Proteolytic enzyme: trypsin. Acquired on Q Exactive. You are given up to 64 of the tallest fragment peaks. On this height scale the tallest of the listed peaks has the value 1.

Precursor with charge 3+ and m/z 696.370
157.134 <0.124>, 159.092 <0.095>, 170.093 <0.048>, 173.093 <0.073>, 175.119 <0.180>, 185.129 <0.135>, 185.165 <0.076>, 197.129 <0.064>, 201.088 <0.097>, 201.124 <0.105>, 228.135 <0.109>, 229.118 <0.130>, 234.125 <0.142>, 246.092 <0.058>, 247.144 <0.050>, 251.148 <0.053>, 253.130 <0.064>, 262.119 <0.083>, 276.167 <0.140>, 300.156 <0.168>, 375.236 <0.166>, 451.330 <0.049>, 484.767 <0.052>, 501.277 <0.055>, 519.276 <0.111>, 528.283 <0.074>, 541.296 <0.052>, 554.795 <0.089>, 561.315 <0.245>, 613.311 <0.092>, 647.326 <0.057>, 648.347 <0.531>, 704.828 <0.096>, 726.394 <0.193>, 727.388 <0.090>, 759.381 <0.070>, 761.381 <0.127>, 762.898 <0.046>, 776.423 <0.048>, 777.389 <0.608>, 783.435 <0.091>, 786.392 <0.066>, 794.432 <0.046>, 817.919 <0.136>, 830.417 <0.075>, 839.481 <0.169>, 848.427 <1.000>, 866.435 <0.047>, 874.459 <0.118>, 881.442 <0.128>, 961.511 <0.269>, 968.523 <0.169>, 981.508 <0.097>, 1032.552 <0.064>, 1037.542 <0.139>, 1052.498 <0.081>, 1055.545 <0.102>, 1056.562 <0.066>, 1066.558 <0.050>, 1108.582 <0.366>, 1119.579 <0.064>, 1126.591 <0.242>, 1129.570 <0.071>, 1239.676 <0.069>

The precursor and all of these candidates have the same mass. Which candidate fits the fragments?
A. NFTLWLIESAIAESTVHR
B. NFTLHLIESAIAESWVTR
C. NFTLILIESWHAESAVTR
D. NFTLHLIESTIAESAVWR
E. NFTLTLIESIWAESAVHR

Answer: B, NFTLHLIESAIAESWVTR. Matching b and y ions: 3 for A, 20 for B, 5 for C, 11 for D and 2 for E.

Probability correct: 0.99
Annotation: 157.134 (int(AI-CO)), 159.092 (Imm-W), 173.093 (int(AE-CO)), 175.119 (y1), 185.129 (int(AI)), 201.088 (int(AE)), 201.124 (int(VT)), 234.125 (a2), 251.148 (int(LH)), 262.119 (b2), 276.167 (y2), 375.236 (y3), 484.767 (b8++), 519.276 (b9-H2O++), 528.283 (b9++), 554.795 (b10-H2O++), 561.315 (y4), 613.311 (b5), 648.347 (y5), 726.394 (b6), 727.388 (b6 isotope), 759.381 (y6-H2O), 777.389 (y6), 830.417 (y7-H2O), 839.481 (b7), 848.427 (y7), 961.511 (y8), 968.523 (b8), 1032.552 (y9), 1037.542 (b9-H2O), 1055.545 (b9), 1056.562 (b9 isotope), 1108.582 (b10-H2O), 1119.579 (y10), 1126.591 (b10), 1239.676 (b11)